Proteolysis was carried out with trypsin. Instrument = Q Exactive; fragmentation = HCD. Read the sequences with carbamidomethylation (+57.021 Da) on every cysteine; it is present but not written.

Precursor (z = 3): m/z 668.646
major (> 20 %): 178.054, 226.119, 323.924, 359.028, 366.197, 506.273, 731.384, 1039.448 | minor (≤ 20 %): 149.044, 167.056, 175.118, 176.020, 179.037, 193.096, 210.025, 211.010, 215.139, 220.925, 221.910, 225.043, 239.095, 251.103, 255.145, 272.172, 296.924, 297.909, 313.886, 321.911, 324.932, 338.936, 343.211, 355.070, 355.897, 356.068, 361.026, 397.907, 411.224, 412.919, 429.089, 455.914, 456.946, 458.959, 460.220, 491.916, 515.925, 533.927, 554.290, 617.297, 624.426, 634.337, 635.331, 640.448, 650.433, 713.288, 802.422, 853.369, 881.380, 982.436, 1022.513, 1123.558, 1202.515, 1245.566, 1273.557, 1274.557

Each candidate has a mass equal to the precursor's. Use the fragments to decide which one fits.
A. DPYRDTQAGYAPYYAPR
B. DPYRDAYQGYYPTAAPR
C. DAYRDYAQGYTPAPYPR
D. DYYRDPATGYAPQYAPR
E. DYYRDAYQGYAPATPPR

D
Series b and y, matched ions: 4 for A, 5 for B, 2 for C, 16 for D and 3 for E.

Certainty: confident, 99%
Labelled peaks: y(1)+ 175.118, int(PQ) 226.119, a(2)+ 251.103, y(2)-NH3+ 255.145, y(2)+ 272.172, y(3)+ 343.211, y(6)++ 366.197, int(YAPQ) 460.220, y(4)+ 506.273, y(5)-NH3+ 617.297, y(5)+ 634.337, b(5)+ 713.288, y(6)+ 731.384, y(7)+ 802.422, b(7)+ 881.380, b(8)+ 982.436, y(9)+ 1022.513, b(9)+ 1039.448, y(10)+ 1123.558, b(10)+ 1202.515, b(11)+ 1273.557, b(11)+ isotope 1274.557